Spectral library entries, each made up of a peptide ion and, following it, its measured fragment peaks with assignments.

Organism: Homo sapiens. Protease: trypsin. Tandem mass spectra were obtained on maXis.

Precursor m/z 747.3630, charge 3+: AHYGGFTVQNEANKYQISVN
-----
(1921.9230 : 100) b(17)
(1991.9510 : 87) b(18)-NH3
(1808.8521 : 74) b(16)
(2008.9590 : 62) b(18)
(1990.9430 : 56) b(18)-H2O
(1204.5500 : 53) b(11)
(2108.0349 : 33) b(19)
(2246.1411 : 33)
(603.9510 : 28)
(833.3930 : 27) b(8)
(734.3250 : 24) b(7)
(995.9770 : 23) b(18)-H2O^2+
(952.9680 : 19) b(17)-NH3^2+
(2091.9990 : 19)
(1920.9500 : 17)
(1680.7820 : 16) b(15)
(603.2720 : 15)
(1036.5100 : 15)
(965.5010 : 13) y(8)
(605.3010 : 12)
(481.7370 : 12)
(1492.6990 : 12)
(319.1640 : 11) y(3)
(816.3900 : 11)
(1859.8199 : 11)
(1274.5770 : 11)
(1158.5439 : 10)
(665.3210 : 10)
(1876.8879 : 10)
(1075.4890 : 10) b(10)
(1141.5260 : 9)
(546.5900 : 9)
(658.9840 : 9)
(972.4470 : 8)
(1680.9230 : 8)
(418.7070 : 8)
(1492.4790 : 8)
(551.5980 : 8)
(716.3190 : 8) b(7)-H2O
(718.4010 : 8)
-----
Probability correct: 99%